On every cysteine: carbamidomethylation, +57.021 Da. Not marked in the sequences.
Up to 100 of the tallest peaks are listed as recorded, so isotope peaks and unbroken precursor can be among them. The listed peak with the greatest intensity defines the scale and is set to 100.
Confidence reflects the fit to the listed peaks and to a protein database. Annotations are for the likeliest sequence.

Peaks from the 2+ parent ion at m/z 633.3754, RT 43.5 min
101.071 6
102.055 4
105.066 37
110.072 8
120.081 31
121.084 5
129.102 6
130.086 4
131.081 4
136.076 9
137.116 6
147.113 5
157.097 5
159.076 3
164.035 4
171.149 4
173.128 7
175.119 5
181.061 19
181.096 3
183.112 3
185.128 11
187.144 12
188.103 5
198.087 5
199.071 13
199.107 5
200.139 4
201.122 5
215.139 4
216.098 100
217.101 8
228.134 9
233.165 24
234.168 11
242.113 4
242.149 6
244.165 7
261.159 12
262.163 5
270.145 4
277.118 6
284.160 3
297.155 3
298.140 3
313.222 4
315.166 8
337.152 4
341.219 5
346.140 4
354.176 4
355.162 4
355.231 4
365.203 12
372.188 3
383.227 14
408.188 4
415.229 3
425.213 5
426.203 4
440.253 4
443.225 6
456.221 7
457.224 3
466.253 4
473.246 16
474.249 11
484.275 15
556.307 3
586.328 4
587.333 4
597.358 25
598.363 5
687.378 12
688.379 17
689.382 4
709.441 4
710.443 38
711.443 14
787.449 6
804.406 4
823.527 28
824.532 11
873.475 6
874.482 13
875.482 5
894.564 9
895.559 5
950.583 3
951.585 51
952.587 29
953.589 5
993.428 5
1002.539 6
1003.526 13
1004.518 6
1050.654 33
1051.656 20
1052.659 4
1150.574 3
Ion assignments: imm Q at 101.071; int. VG-CO at 129.102; int. VG at 157.097; int. TP-H2O at 181.096; y1 at 185.128; int. IT-CO at 187.144; a2 at 188.103; b2-H2O at 198.087; b2-NH3 at 199.071; int. TP at 199.107; int. QV-CO at 200.139; int. IT at 215.139; b2 at 216.098; b2 isotope at 217.101; int. QV at 228.134; int. GAI at 242.149; b3-H2O at 297.155; b3-NH3 at 298.140; b3 at 315.166; int. VGAI at 341.219; b4-H2O at 354.176; b4-NH3 at 355.162; int. GAII at 355.231; b4 at 372.188; y3 at 383.227; a5 at 415.229; b5-H2O at 425.213; b5 at 443.225; y4 at 484.275; b6 at 556.307; y5 at 597.358; y5 isotope at 598.363; y6 at 710.443; y6 isotope at 711.443; y7 at 823.527; y7 isotope at 824.532; y8 at 894.564; y8 isotope at 895.559; y9 at 951.585; y9 isotope at 952.587; y9 2nd isotope at 953.589; y10 at 1050.654; y10 isotope at 1051.656; y10 2nd isotope at 1052.659
Assignment: SQVGAIIITPTR[Label:13C(6)15N(4)] - firm
PTMs: a heavy SILAC label on R12; Molecular formula: C49[13C]6H98N12[15N]4O17; Calculated mass: 1264.7379 Da; Mass error: -1.3 ppm; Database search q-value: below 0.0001; Observed mass: 1264.736 Da; Order not shown by the fragments: S1-Q2, P10-T11

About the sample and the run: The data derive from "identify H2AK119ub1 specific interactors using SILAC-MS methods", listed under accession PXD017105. The sample material stems from Homo sapiens. Recorded for this sample: strain: HEK293T; material: nuclear extract pull-down; extract: mononucleosome pull-down, in-gel digest; bait: H2AK119ub1 mononucleosome and unmodified H2A mononucleosome mixed. The protein sample was treated with trypsin for digestion. Fragmentation by HCD; spectra measured on Q Exactive.